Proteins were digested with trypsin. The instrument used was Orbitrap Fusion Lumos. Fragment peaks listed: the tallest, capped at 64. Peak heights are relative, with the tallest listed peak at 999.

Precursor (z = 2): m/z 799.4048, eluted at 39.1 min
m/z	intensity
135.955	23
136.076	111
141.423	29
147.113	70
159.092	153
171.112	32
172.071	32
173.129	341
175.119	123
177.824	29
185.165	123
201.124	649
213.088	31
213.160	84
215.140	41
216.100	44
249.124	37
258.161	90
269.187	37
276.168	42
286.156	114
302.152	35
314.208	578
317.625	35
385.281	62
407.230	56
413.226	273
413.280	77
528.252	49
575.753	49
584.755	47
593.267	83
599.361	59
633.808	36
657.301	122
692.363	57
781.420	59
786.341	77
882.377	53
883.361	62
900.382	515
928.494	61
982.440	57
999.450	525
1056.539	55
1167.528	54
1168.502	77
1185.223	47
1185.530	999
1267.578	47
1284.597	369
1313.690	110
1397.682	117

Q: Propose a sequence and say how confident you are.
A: TVLVWVNEEDHTR
Confidence: confident, 99%
Other candidates: none in contention

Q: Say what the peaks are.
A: immonium W (159.092), a2+ (173.129), y1+ (175.119), int(VL-CO) (185.165), b2+ (201.124), int(VL) (213.160), int(VW-CO) (258.161), y2+ (276.168), int(VW) (286.156), b3+ (314.208), a4+ (385.281), y3+ (413.226), b4+ (413.280), y4+ (528.252), y9-NH3++ (584.755), y9++ (593.267), b5+ (599.361), y5+ (657.301), y6+ (786.341), y7-H2O+ (882.377), y7-NH3+ (883.361), y7+ (900.382), y8+ (999.450), y9-H2O+ (1167.528), y9-NH3+ (1168.502), y9+ (1185.530), y10-NH3+ (1267.578), y10+ (1284.597), y11+ (1397.682)

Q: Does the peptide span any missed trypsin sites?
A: Count: 0.